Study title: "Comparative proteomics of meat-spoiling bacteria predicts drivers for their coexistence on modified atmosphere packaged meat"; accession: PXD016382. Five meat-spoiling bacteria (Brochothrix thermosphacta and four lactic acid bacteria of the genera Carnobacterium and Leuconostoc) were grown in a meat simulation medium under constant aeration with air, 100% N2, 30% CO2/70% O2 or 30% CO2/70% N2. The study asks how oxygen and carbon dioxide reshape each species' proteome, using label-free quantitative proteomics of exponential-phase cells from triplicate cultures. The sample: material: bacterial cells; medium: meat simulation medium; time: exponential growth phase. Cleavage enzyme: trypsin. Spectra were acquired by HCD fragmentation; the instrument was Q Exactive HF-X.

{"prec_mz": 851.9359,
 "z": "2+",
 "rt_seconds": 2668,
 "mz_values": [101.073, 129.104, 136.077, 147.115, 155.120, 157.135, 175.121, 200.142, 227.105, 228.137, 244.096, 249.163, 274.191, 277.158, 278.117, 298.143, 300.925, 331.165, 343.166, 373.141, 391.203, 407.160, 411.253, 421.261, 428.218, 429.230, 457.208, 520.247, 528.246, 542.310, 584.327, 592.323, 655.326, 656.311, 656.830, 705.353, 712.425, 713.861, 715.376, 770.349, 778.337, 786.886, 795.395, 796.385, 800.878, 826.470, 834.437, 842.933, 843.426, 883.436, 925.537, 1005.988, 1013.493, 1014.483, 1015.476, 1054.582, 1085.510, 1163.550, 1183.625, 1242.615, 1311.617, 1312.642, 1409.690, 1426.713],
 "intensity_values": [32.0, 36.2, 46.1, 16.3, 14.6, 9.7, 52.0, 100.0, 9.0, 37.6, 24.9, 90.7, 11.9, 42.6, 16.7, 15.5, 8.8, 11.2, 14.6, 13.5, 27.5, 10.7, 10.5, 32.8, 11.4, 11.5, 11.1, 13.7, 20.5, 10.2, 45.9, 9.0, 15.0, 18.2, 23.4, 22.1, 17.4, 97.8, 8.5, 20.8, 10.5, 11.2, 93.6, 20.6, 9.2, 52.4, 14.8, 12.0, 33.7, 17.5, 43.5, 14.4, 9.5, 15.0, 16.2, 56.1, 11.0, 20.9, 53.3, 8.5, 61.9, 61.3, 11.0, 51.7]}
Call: IYNEEEVNKYFVR - firm
Molecular formula: C78H115N19O24
Calculated mass: 1701.8362 Da
Precursor mass error: +12.3 ppm
Explained intensity: 58%
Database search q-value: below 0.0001
Order taken from the database: none
Assignments: 136.08 [Y immonium] | 175.12 [y1] | 244.10 [NE internal] | 249.16 [a2] | 274.19 [y2] | 277.16 [b2] | 278.12 [YN internal] | 343.17 [EVN internal] | 373.14 [NEE internal] | 391.20 [b3] | 407.16 [YNE internal] | 421.26 [y3] | 520.25 [b4] | 584.33 [y4] | 592.32 [y9++] | 705.35 [y11-NH3++] | 712.43 [y5] | 713.86 [y11++] | 778.34 [b6] | 786.89 [y12-NH3++] | 795.40 [y12++] | 826.47 [y6] | 842.93 [parent-H2O++] | 843.43 [parent-NH3++] | 925.54 [y7] | 1054.58 [y8] | 1183.63 [y9] | 1409.69 [y11-NH3] | 1426.71 [y11]